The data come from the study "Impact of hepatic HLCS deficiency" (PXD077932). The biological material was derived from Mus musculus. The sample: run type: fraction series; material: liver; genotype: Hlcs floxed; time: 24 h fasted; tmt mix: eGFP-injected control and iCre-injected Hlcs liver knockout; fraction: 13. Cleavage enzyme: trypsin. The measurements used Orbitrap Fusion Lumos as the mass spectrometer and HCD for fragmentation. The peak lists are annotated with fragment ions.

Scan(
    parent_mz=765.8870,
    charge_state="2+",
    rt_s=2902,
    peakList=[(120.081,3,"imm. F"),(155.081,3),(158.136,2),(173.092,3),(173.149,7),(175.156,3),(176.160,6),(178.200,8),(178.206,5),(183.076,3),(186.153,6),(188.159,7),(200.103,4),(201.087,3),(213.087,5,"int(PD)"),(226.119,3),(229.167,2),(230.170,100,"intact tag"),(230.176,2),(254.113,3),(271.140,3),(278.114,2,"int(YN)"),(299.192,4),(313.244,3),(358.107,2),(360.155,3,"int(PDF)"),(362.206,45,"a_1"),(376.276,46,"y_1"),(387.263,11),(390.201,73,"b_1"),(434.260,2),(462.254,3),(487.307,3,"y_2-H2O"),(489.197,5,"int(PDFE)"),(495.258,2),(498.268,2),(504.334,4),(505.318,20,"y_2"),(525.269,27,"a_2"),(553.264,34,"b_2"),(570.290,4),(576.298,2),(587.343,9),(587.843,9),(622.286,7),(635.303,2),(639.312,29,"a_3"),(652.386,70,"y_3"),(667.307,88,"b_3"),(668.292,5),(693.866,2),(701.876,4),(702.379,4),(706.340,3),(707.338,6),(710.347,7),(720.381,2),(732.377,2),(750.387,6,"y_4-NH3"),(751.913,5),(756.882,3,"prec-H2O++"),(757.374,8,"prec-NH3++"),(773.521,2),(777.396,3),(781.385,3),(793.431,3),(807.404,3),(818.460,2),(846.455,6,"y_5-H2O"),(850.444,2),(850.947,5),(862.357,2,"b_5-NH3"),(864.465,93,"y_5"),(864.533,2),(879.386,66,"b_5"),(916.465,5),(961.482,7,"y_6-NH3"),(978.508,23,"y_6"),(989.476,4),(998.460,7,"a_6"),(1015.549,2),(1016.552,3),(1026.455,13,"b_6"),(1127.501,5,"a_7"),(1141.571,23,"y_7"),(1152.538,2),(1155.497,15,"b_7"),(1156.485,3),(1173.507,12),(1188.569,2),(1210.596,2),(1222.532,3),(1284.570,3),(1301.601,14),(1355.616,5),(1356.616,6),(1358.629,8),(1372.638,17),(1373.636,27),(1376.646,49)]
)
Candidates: {"[TMT6plex]-C[Carbamidomethyl]YNPDFEK[TMT6plex]": "99%"}
Modifications: a TMT 6/10/11-plex tag on the N-terminus, carbamidomethylation on C1 and a TMT 6/10/11-plex tag on K8 | Precursor error: +0.3 ppm | Intensity explained: 69% | Cleavages seen: 6 of 7 | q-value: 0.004 | Cleavage: one end was not made by the enzyme | Residues the ladder does not order: P4-D5